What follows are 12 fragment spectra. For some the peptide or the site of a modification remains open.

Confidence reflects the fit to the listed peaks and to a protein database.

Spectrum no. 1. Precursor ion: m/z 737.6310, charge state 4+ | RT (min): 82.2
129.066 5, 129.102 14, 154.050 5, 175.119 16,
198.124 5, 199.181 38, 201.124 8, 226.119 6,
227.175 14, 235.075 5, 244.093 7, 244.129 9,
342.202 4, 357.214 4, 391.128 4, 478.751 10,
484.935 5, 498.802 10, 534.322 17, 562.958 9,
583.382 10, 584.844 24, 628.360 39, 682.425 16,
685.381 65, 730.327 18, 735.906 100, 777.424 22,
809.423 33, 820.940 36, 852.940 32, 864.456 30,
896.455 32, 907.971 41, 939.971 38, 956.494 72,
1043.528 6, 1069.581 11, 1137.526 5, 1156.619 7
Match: IIDKLEEDISSSM[Oxidation]TNSTAASRPPVTLR
Confidence: almost certain, 99%
Modifications: oxidation on M13
Elemental formula: C123H211N35O46S
Precursor error: -0.7 ppm
Explained intensity: 89%
Matched peaks: 175.119 = y1, 199.181 = a2, 201.124 = internal-IS, 227.175 = b2, 235.075 = internal-SM[Oxidation], 244.129 = internal-DK, 342.202 = b3, 357.214 = internal-IDK, 478.751 = b8++, 498.802 = y9++, 534.322 = y10++, 583.382 = b5, 584.844 = y11++, 628.360 = y12++, 682.425 = y6, 685.381 = y13++, 735.906 = y14++, 777.424 = y15-CH4SO++, 809.423 = y15++, 820.940 = y16-CH4SO++, 852.940 = y16++, 864.456 = y17-CH4SO++, 896.455 = y17++, 907.971 = y18-CH4SO++, 939.971 = y18++, 956.494 = b8, 1069.581 = b9, 1156.619 = b10

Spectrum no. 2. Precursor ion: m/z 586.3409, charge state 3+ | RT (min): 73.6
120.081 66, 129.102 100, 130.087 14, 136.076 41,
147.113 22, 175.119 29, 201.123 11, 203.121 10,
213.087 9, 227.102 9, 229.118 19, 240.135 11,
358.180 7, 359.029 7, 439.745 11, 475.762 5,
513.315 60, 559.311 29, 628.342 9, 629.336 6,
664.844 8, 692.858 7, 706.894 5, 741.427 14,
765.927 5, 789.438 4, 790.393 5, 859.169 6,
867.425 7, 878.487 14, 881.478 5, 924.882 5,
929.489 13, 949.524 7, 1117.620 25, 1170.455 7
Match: KVVEIAPAAHLDPQLR
Confidence: highly likely, 90%
Modifications: none
Elemental formula: C79H133N23O22
Precursor error: +0.7 ppm
Explained intensity: 35%
Matched peaks: 175.119 = y1, 240.135 = internal-APA, 439.745 = y7++, 513.315 = y4, 559.311 = y10++, 628.342 = y5, 706.894 = y13-H2O++, 741.427 = y6, 878.487 = y7, 949.524 = y8, 1117.620 = y10

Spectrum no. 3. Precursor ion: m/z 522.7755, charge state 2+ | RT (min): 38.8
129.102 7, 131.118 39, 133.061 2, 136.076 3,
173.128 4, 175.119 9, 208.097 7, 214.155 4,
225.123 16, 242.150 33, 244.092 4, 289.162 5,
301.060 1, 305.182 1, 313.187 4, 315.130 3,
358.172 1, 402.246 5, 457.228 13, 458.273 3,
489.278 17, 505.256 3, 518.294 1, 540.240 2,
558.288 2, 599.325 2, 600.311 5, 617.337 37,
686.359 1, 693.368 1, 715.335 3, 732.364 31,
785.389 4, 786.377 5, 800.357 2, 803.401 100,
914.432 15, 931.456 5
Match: LQAN[Deamidated]QSLNR
Confidence: almost certain, 99%
Modifications: deamidation on N4
Elemental formula: C42H73N15O16
Precursor error: +0.5 ppm
Explained intensity: 80%
Matched peaks: 175.119 = y1, 214.155 = a2, 225.123 = b2-NH3, 242.150 = b2, 244.092 = internal-N[Deamidated]Q, 289.162 = y2, 313.187 = b3, 315.130 = internal-QAN[Deamidated], 358.172 = y6-NH3++, 402.246 = y3, 457.228 = y8-H2O++, 489.278 = y4, 599.325 = y5-H2O, 600.311 = y5-NH3, 617.337 = y5, 715.335 = y6-NH3, 732.364 = y6, 785.389 = y7-H2O, 786.377 = y7-NH3, 803.401 = y7, 914.432 = y8-NH3, 931.456 = y8

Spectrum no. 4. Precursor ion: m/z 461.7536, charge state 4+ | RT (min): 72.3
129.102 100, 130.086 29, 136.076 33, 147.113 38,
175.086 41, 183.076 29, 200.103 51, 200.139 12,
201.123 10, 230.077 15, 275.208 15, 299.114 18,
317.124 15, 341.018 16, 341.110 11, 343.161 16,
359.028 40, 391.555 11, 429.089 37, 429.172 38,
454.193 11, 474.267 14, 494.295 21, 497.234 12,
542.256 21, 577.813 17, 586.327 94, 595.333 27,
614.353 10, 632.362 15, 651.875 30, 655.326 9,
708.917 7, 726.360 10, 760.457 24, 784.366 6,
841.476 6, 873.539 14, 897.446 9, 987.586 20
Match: AQNDLIW[Oxidation]NIKDELKK
Confidence: highly likely, 90%
Modifications: oxidation on W7
Elemental formula: C82H134N22O26
Precursor error: +0.7 ppm
Explained intensity: 66%
Matched peaks: 129.102 = y1-H2O, 130.086 = y1-NH3, 147.113 = y1, 183.076 = b2-NH3, 200.103 = b2, 230.077 = internal-ND, 275.208 = y2, 317.124 = internal-W[Oxidation]N, 343.161 = internal-NDL, 429.172 = b4, 494.295 = y8++, 542.256 = b5, 586.327 = y9-H2O++, 595.333 = y9++, 614.353 = y5-H2O, 632.362 = y5, 651.875 = y10++, 655.326 = b11-H2O++, 760.457 = y6, 873.539 = y7, 987.586 = y8

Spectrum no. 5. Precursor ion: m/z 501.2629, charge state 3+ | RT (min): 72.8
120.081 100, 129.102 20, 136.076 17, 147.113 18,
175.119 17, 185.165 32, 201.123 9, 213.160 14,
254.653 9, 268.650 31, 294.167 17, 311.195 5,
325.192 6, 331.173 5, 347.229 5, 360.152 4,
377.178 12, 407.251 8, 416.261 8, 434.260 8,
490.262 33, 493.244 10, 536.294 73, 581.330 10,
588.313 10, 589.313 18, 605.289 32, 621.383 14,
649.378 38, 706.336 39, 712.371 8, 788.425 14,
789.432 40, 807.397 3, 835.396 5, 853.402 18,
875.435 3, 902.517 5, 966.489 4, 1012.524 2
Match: RHIEIFTDLS[Formyl]SR
Confidence: about even, 45%
Other possibilities: RHIEIFTDLSS[Formyl]R (about even, 45%)
Too few site-determining ions to place the modification firmly.
Matched peaks (best match): 120.081 = Imm-F, 175.119 = y1, 268.650 = b4++, 294.167 = b2, 325.192 = b5++, 360.152 = y3-NH3, 377.178 = y3, 407.251 = b3, 490.262 = y4, 536.294 = b4, 605.289 = y5, 621.383 = a5, 649.378 = b5, 706.336 = y6, 835.396 = y7-H2O, 853.402 = y7, 966.489 = y8, 1012.524 = b8

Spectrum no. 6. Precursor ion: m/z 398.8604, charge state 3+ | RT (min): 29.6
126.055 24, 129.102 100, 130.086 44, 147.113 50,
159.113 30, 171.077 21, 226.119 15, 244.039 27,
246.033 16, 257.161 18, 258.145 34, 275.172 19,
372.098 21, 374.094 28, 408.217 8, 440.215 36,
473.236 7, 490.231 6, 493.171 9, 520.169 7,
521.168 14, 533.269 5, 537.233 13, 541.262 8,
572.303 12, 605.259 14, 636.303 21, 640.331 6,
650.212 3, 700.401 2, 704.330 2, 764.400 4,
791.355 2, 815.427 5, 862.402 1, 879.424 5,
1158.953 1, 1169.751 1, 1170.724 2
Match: ESVDKVM[Oxidation]DQK
Confidence: almost certain, 99%
Modifications: oxidation on M7
Elemental formula: C48H83N13O20S
Precursor error: -0.4 ppm
Explained intensity: 63%
Matched peaks: 129.102 = y1-H2O, 130.086 = y1-NH3, 147.113 = y1, 257.161 = y2-H2O, 258.145 = y2-NH3, 275.172 = y2, 408.217 = y7-CH4SO++, 440.215 = y7++, 473.236 = y4-CH4SO, 490.231 = internal-DKVM[Oxidation], 533.269 = y9++, 537.233 = y4, 541.262 = b5-H2O, 572.303 = y5-CH4SO, 636.303 = y5, 640.331 = b6-H2O, 700.401 = y6-CH4SO, 764.400 = y6, 815.427 = y7-CH4SO, 862.402 = y7-NH3, 879.424 = y7

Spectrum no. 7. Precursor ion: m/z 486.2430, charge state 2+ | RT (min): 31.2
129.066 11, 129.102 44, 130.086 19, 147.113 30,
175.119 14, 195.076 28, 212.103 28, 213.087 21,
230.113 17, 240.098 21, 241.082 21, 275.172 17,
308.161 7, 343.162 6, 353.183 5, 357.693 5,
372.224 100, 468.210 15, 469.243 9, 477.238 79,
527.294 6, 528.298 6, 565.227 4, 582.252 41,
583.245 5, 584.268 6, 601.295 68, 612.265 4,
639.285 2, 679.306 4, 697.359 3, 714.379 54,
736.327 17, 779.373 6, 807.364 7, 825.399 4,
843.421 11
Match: QELDNPGAK
Confidence: almost certain, 99%
Modifications: none
Elemental formula: C40H66N12O16
Precursor error: -0.5 ppm
Explained intensity: 86%
Matched peaks: 129.066 = internal-GA, 129.102 = y1-H2O, 130.086 = y1-NH3, 147.113 = y1, 212.103 = internal-NP, 230.113 = a2, 240.098 = b2-H2O, 241.082 = b2-NH3, 275.172 = y3, 343.162 = internal-LDN, 353.183 = b3-H2O, 357.693 = y7++, 372.224 = y4, 468.210 = b4-H2O, 469.243 = y5-NH3, 477.238 = precursor-H2O++, 582.252 = b5-H2O, 584.268 = y6-NH3, 601.295 = y6, 679.306 = b6-H2O, 697.359 = y7-NH3, 714.379 = y7, 736.327 = b7-H2O, 807.364 = b8-H2O, 843.421 = y8

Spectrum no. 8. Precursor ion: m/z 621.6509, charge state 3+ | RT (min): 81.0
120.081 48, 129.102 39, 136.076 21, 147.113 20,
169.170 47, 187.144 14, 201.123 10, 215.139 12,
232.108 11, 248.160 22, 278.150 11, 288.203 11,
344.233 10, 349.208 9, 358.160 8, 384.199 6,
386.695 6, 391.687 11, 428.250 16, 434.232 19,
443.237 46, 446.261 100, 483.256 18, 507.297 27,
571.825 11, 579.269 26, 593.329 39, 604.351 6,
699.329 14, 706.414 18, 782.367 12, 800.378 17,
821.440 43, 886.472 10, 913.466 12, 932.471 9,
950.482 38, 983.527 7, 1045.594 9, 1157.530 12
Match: KD[Dehydrated]EKTDTLEDLFPTTK
Confidence: less likely, 30%
Other possibilities: KDE[Dehydrated]KTDTLEDLFPTTK (less likely, 20%); KDEKT[Dehydrated]DTLEDLFPTTK (less likely, 5%); KDEKTD[Dehydrated]TLEDLFPTTK (less likely, 5%)
Too few site-determining ions to place the modification firmly.
Matched peaks (best match): 120.081 = Imm-F, 129.102 = y1-H2O, 147.113 = y1, 187.144 = internal-TL-CO, 215.139 = internal-TL, 248.160 = y2, 349.208 = y3, 358.160 = internal-LED, 391.687 = b7-H2O++, 428.250 = y4-H2O, 446.261 = y4, 483.256 = b4, 579.269 = b10++, 593.329 = y5, 699.329 = b6, 706.414 = y6, 782.367 = b7-H2O, 800.378 = b7, 821.440 = y7, 913.466 = b8, 932.471 = y8-H2O, 950.482 = y8, 1157.530 = b10

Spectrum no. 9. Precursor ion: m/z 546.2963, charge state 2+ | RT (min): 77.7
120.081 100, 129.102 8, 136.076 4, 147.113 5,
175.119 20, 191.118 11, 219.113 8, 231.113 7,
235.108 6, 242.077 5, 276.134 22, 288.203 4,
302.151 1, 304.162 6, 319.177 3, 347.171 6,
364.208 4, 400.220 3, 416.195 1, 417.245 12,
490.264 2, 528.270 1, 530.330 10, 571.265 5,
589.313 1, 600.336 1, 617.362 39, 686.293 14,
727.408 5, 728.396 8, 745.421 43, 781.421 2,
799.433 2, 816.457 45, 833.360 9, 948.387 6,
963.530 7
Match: GAFAQSILER
Confidence: almost certain, 99%
Modifications: none
Elemental formula: C48H78N14O15
Precursor error: +0.9 ppm
Explained intensity: 81%
Matched peaks: 120.081 = Imm-F, 175.119 = y1, 191.118 = internal-AF-CO, 219.113 = internal-AF, 276.134 = b3, 304.162 = y2, 319.177 = a4, 347.171 = b4, 364.208 = y6-H2O++, 400.220 = y3-NH3, 417.245 = y3, 530.330 = y4, 600.336 = y5-NH3, 617.362 = y5, 727.408 = y6-H2O, 728.396 = y6-NH3, 745.421 = y6, 799.433 = y7-NH3, 816.457 = y7, 963.530 = y8

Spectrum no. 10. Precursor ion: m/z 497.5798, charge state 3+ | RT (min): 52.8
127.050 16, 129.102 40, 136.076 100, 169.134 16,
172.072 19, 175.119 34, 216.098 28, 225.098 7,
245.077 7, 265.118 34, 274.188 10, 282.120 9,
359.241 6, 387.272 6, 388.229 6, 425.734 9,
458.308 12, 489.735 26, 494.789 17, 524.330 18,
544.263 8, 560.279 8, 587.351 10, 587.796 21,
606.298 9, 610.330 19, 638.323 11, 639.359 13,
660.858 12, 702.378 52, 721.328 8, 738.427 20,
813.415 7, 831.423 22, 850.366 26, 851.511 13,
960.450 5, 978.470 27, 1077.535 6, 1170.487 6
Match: TNTPVKEDW[Dioxidation]NVR
Confidence: highly likely, 90%
Modifications: dioxidation on W9
Elemental formula: C63H99N19O23
Precursor error: +1.0 ppm
Explained intensity: 30%
Matched peaks: 175.119 = y1, 216.098 = b2, 274.188 = y2, 388.229 = y3, 489.735 = y7++, 587.796 = y9++, 606.298 = y4, 638.323 = y10++, 721.328 = y5, 850.366 = y6, 960.450 = y7-H2O, 978.470 = y7, 1077.535 = y8

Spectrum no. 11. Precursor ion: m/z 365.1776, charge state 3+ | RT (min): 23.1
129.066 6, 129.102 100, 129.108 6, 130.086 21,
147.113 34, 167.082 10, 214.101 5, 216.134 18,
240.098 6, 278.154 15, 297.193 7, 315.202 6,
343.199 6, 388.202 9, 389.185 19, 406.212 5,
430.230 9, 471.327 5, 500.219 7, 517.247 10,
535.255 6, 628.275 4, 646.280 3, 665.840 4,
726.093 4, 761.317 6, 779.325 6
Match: SKVDEEQMK
Confidence: almost certain, 99%
Modifications: none
Elemental formula: C44H76N12O18S
Precursor error: -1.1 ppm
Explained intensity: 82%
Matched peaks: 129.102 = y1-H2O, 130.086 = y1-NH3, 147.113 = y1, 216.134 = b2, 278.154 = y2, 297.193 = b3-H2O, 315.202 = b3, 343.199 = internal-KVD, 388.202 = y3-H2O, 389.185 = y3-NH3, 406.212 = y3, 430.230 = b4, 517.247 = y4-H2O, 535.255 = y4, 761.317 = y6-H2O, 779.325 = y6

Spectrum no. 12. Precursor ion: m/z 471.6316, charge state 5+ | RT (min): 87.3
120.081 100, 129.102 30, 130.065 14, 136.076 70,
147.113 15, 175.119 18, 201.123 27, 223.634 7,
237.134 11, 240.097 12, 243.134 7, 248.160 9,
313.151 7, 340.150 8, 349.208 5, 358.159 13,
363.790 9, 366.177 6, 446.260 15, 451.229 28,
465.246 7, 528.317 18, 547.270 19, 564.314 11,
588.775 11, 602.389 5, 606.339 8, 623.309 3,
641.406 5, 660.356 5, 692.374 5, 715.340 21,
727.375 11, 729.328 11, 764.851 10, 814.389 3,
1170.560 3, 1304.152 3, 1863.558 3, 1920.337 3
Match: HVEVQVFGDHHGN[Deamidated]AVYLFER
Confidence: highly likely, 85%
Modifications: deamidation on N13
Elemental formula: C107H152N30O31
Precursor error: -1.0 ppm
Explained intensity: 51%
Matched peaks: 120.081 = Imm-F, 136.076 = Imm-Y, 175.119 = y1, 237.134 = b2, 366.177 = b3, 451.229 = y3, 465.246 = b4, 564.314 = y4, 692.374 = b6, 727.375 = y5, 729.328 = b13++, 764.851 = b14++, 814.389 = b15++

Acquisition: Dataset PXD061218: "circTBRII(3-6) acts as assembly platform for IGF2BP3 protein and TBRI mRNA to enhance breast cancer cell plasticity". The sample derives from Homo sapiens. Recorded for this sample: strain: MDA-MB-231; material: cell lysate; extract: RNA pull-down with biotinylated antisense probe, on-bead tryptic digest. The proteins were cleaved with trypsin. MS/MS on Orbitrap Exploris 480, fragmentation by HCD.